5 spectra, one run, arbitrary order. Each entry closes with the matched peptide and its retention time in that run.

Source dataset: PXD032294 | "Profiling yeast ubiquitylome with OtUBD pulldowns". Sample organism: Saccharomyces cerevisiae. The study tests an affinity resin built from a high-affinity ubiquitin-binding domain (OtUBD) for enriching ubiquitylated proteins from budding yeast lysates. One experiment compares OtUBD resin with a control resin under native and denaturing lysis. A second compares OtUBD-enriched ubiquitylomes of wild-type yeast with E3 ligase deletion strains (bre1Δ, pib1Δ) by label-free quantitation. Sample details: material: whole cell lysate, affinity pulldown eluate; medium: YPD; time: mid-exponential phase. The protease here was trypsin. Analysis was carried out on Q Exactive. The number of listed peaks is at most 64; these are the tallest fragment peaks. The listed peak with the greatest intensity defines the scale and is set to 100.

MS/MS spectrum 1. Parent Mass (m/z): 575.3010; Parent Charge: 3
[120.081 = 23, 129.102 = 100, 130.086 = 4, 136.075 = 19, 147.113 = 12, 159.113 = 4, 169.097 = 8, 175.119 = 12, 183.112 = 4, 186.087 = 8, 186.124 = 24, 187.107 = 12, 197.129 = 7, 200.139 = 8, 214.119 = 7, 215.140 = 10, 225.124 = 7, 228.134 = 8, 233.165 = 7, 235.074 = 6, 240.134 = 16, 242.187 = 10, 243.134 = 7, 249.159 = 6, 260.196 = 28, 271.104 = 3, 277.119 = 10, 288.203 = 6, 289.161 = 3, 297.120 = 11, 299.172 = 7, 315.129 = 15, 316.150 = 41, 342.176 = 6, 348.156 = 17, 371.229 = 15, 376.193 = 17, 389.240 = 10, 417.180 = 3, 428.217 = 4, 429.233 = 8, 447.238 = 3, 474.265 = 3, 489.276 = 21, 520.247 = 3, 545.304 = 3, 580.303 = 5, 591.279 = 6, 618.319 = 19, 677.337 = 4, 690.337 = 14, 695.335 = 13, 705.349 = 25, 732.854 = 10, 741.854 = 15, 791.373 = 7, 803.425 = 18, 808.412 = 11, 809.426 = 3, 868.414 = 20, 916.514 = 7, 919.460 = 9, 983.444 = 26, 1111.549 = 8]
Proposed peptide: LKELEKDYSELSNR (confidence 99%)
Annotation:
- 983.444: y8
- 705.349: y6
- 489.276: y4
- 868.414: y7
- 136.075: immonium Y
- 618.319: y5
- 376.193: y3
- 741.854: y12^2+
- 371.229: b3
- 175.119: y1
- 732.854: y12-H2O^2+
- 242.187: b2
- 1111.549: y9
- 677.337: y11^2+
- 289.161: y2
Elution time: 70.2 minutes

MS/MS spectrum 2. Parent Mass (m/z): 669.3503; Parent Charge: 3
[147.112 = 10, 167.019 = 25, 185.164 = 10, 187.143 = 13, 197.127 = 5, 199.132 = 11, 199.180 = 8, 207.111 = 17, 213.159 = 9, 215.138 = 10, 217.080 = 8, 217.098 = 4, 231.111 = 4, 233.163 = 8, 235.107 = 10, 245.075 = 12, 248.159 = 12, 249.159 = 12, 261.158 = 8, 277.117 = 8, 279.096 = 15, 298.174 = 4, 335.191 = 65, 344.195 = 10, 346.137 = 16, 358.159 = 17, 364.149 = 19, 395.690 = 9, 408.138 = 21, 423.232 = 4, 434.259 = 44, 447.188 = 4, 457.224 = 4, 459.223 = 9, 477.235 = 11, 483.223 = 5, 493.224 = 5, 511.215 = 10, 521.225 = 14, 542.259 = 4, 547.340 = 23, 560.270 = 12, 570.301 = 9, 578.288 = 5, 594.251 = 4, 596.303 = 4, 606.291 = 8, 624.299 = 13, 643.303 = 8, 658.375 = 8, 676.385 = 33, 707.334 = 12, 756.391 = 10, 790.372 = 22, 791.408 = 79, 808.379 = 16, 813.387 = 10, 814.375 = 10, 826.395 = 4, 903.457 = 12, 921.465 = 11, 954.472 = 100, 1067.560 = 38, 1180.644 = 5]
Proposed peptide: FSEFLTTLLYDEIVSTK (confidence 99%)
Annotation:
- 954.472: y8
- 791.408: y7
- 335.191: y3
- 434.259: y4
- 1067.560: y9
- 676.385: y6
- 547.340: y5
- 408.138: internal YDE
- 364.149: b3
- 358.159: internal DEI
- 207.111: a2
- 808.379: b7-H2O
- 346.137: b3-H2O
- 279.096: internal YD
- 521.225: internal LYDE
- 624.299: b5
- 187.143: internal LT-CO
- 248.159: y2
- 245.075: internal DE
- 707.334: b6-H2O
- 477.235: internal SEFL
- 921.465: b8-H2O
- 235.107: b2
- 147.112: y1
- 215.138: internal LT
- 511.215: b4
- 185.164: internal IV-CO
- 213.159: internal IV
- 217.080: internal SE
- 606.291: b5-H2O
- 277.117: internal EF
- 261.158: internal FL
- 658.375: y6-H2O
- 233.163: internal FL-CO
- 197.127: internal LT-H2O
- 1180.644: y10
- 483.223: a4
- 596.303: a5
- 217.098: b2-H2O
- 457.224: internal DEIV
- 826.395: b7
Elution time: 167.5 minutes

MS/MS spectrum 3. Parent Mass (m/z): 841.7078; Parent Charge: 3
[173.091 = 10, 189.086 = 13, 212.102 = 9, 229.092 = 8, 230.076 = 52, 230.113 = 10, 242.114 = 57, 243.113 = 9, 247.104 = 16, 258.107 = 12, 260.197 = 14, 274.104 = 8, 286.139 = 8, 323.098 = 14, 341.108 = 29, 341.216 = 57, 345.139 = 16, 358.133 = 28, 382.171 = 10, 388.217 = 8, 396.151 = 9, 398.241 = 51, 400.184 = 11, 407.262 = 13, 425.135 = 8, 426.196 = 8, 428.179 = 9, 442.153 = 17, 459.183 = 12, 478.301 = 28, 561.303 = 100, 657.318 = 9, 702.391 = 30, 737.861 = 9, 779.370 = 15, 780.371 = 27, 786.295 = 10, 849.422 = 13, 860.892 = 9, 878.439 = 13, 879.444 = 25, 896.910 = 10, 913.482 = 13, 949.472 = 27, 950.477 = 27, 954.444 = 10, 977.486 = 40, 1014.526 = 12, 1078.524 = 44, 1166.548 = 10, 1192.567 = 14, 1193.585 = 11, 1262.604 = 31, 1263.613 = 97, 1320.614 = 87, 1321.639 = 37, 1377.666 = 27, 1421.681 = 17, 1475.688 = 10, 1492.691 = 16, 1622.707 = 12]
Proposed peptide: DNQTSADAVEDGQNTGAM[+15.9949]SHAFIK (confidence 99%)
Annotation:
- 1320.614: y12
- 230.076: b2
- 1078.524: y10
- 977.486: y9
- 702.391: y6
- 341.108: b3-NH3
- 358.133: b3
- 478.301: y4
- 1377.666: y13
- 442.153: b4-NH3
- 1492.691: y14
- 345.139: internal SADA
- 1192.567: y11
- 260.197: y2
- 849.422: y7
- 407.262: y3
- 913.482: y9-CH4SO
- 1014.526: y10-CH4SO
- 258.107: internal ADA
- 459.183: b4
- 786.295: b8-NH3
- 230.113: internal TGA
- 860.892: y16^2+
- 212.102: internal TGA-H2O
- 286.139: internal DAV
- 274.104: internal SAD
Elution time: 71.8 minutes

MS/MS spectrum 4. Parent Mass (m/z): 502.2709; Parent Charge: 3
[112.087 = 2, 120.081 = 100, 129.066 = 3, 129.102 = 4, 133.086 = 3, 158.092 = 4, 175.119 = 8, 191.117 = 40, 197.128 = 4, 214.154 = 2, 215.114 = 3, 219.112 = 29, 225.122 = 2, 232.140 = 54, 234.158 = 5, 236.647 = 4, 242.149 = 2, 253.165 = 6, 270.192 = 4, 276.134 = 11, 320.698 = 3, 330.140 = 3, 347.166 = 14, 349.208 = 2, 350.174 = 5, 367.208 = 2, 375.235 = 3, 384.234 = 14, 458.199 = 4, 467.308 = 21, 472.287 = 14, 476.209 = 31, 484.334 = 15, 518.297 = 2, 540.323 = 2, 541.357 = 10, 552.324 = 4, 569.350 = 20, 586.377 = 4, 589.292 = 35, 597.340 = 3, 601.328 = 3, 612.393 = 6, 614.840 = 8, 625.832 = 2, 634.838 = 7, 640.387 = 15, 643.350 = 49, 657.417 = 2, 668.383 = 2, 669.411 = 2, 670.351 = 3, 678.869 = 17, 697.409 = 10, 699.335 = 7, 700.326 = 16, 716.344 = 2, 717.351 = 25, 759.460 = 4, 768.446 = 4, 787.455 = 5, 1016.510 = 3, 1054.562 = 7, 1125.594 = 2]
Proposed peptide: FKEILGTDEPTVR (confidence 99%)
Annotation:
- 120.081: immonium F
- 472.287: y4
- 175.119: y1
- 699.335: y6-NH3
- 158.092: y1-NH3
- 236.647: y4^2+
- 601.328: y5
- 375.235: y3
- 112.087: immonium R-NH3
- 518.297: b4
Elution time: 83.5 minutes

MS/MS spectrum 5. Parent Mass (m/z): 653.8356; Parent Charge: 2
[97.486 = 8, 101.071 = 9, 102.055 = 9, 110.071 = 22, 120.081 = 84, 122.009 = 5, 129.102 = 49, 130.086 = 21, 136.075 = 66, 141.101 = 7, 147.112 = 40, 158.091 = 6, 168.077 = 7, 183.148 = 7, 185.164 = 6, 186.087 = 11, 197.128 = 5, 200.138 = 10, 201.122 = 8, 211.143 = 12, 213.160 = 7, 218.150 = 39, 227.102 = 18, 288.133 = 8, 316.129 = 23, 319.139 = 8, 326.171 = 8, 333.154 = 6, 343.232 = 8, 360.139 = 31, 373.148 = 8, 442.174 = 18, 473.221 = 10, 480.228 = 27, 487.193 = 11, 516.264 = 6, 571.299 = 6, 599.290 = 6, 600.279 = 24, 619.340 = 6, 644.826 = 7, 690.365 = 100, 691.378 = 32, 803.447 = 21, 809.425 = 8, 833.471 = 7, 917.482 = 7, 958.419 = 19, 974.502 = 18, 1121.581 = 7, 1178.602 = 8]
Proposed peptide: QGFGNLPIC[+45.9877]IAK (confidence 99%)
Annotation:
- 690.365: y6
- 120.081: immonium F
- 129.102: y1-H2O
- 147.112: y1
- 218.150: y2
- 360.139: internal PIC[+45.9877]
- 480.228: y4
- 600.279: b6-NH3
- 316.129: b3-NH3
- 130.086: y1-NH3
- 803.447: y7
- 958.419: b9-H2O
- 211.143: internal LP
- 186.087: b2
- 487.193: b5-NH3
- 200.138: y2-H2O
- 473.221: internal LPIC[+45.9877]
- 101.071: a1
- 1178.602: y11
- 809.425: b8-H2O
- 201.122: y2-NH3
- 373.148: b4-NH3
- 319.139: internal FGN
- 183.148: internal LP-CO
- 168.077: b2-H2O
- 644.826: prec-H2O^2+
- 1121.581: y10
- 917.482: y8
- 599.290: b6-H2O
- 333.154: b3
- 158.091: a2
Elution time: 145.4 minutes